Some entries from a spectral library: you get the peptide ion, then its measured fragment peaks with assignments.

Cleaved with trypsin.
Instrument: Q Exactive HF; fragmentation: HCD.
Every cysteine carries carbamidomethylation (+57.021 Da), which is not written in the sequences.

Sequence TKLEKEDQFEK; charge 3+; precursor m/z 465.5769
129.102 100 = y1-H2O
147.113 12 = y1
130.086 11 = y1-NH3
120.081 8 = F immonium
602.325 7
215.139 7
230.150 6 = b2
240.134 5
187.144 4
795.349 4 = y6
258.145 3 = y2-H2O
243.134 3
923.453 3 = y7
212.139 3 = b2-H2O
666.314 3 = y5
717.350 3
276.157 2 = y2
228.642 2
924.442 2
195.113 2
142.122 2
551.281 2 = y4
185.128 2
197.129 2
818.402 2
129.089 2
534.258 2 = y4-NH3
186.125 1
155.117 1
777.339 1 = y6-H2O
343.235 1 = b3
175.119 1
423.224 1 = y3
213.123 1 = b2-NH3
249.124 1
Match probability: 99%

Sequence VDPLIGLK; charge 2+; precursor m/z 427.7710
120.081 100
157.134 87
640.439 71 = y6
187.108 65 = a2
183.149 53
185.129 46
430.303 43 = y4
169.097 41
211.144 40
129.102 40 = y1-H2O
147.113 36 = y1
215.103 35 = b2
317.219 35 = y3
233.165 29
132.102 26
543.387 25 = y5
226.119 25
136.076 24
381.251 21 = int PLIG
130.086 21 = y1-NH3
175.119 20
593.341 20
143.118 15
357.214 14
340.187 14
243.134 13
127.087 12
169.134 12
155.081 11
466.340 11
283.140 11
199.181 9
284.198 9 = int LIG
755.465 9 = y7
261.161 8
260.198 8 = y2
159.092 8
141.102 7
499.285 6
326.170 6 = int DPL
324.229 6 = int PLI
235.120 6
494.336 6 = int PLIGL
400.220 6
414.231 6
268.166 6
382.204 5
242.151 5
172.108 5
197.129 5
522.306 5
201.123 5
409.220 5
158.093 5
740.438 5
621.381 5
315.163 5
142.086 4
171.114 4
251.150 4
185.165 4
223.156 4
353.260 4
166.061 4
Match probability: 99%

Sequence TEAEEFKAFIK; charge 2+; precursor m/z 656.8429
203.103 100 = a2
129.102 97 = y1-H2O
136.076 94
231.098 87 = b2
120.081 64 = F immonium
147.113 60 = y1
130.086 38 = y1-NH3
1082.586 35 = y9
175.119 28
201.087 20 = int EA
140.071 19
882.509 19 = y7
302.135 18 = b3
185.092 18
478.303 17 = y4
753.473 17 = y6
1011.551 17 = y8
260.197 15 = y2
173.092 14 = int EA-CO
168.066 13
187.144 12
235.144 12
330.130 12 = int EAE
676.332 11
199.180 11
606.403 10 = y5
823.399 10
159.092 10
183.149 10
185.165 10
954.579 9
213.086 9 = b2-H2O
407.266 9 = y3
201.123 8
244.166 8
916.481 8
936.479 8
160.079 8
276.172 8 = int FK
215.139 8
906.426 8 = b8
228.134 7
171.113 7
155.082 7
460.297 7
815.439 7
157.133 7
186.123 6
1053.485 6 = b9
226.119 6
159.076 6
218.150 6
211.144 6
249.160 6
130.065 6
601.342 6
213.160 6
233.164 6
237.123 6
243.134 6
219.113 6 = int AF
259.092 6 = int EE
605.298 6
197.129 6
Match probability: 99%

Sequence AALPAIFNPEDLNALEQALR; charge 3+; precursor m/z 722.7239
169.097 100 = int PA
616.340 97 = y5
729.425 76 = y6
175.119 74 = y1
120.081 69 = F immonium
143.082 65 = b2
282.181 64 = int ALP
800.463 55 = y7
914.500 52 = y8
487.299 50 = y4
342.130 45 = int PED
211.144 44 = int LP
256.166 44 = b3
183.149 41 = int LP-CO
1368.703 34 = y12
136.076 34
543.295 30 = int PAIFN
141.102 29 = int PA-CO
228.637 29
129.103 25
288.204 25 = y2
424.256 24 = b5
359.242 24 = y3
227.104 21 = int PE
1142.614 21 = y10
157.134 20 = int AL-CO
884.414 19
261.160 19 = int IF
199.107 18 = int PE-CO
329.200 18
526.263 17
228.135 16 = int LN
262.116 16 = int FN
889.448 15
185.128 15 = int AL
158.093 15 = y1-NH3
351.204 15
1271.663 15 = y11
328.197 14
159.091 14
401.256 13
897.468 13
885.436 13
569.257 13 = int PEDLN
201.123 12
147.112 12
429.251 12 = int PAIF
254.185 12
227.174 12
640.307 11
186.086 11 = int NA
197.129 11
221.092 11
997.496 11
1027.590 10 = y9
325.230 10
798.442 10 = b8
167.081 10
212.103 9 = int NP
233.166 9 = int IF-CO
155.080 9
299.174 9 = int LNA
243.133 9 = int LE
200.139 9 = int LN-CO
Match probability: 99%